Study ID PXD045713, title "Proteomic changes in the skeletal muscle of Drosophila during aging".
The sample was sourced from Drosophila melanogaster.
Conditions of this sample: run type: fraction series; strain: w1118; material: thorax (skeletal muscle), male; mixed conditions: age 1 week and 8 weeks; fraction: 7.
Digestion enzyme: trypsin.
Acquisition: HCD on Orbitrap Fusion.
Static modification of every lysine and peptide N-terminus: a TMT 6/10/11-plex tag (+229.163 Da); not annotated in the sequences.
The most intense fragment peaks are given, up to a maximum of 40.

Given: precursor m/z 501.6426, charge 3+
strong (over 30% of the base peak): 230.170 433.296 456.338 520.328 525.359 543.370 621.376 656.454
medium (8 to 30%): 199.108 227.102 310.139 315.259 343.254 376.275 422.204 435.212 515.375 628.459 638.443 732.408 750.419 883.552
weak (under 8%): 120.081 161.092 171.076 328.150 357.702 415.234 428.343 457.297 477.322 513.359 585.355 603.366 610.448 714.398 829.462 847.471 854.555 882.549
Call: LLSLPETSGK, 0.99
PTMs: only the fixed ones
Monoisotopic mass: 1501.9121 Da
Precursor error: -4.1 ppm
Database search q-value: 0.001
Protein: Transportin-3 (Tnpo-SR, Q9VQG0)
Residues: 231-240
Residues the ladder does not order: none
What each peak is: {"b3": 543.370, "y2": 433.296, "b4": 656.454, "y3": 520.328, "y4": 621.376, "b3-H2O": 525.359, "b2": 456.338, "whole tag": 230.170, "b1": 343.254, "internal-PE": 227.102, "internal-PE-CO": 199.108, "b4-H2O": 638.443, "y1": 376.275, "a4": 628.459, "y5-H2O": 732.408, "y5": 750.419, "a1": 315.259, "a3": 515.375, "internal-PET-H2O": 310.139, "b6": 882.549, "y6-H2O 2+": 415.234, "internal-PET": 328.150, "a2": 428.343, "y6": 847.471, "y4-H2O": 603.366, "a6": 854.555, "y6-H2O": 829.462}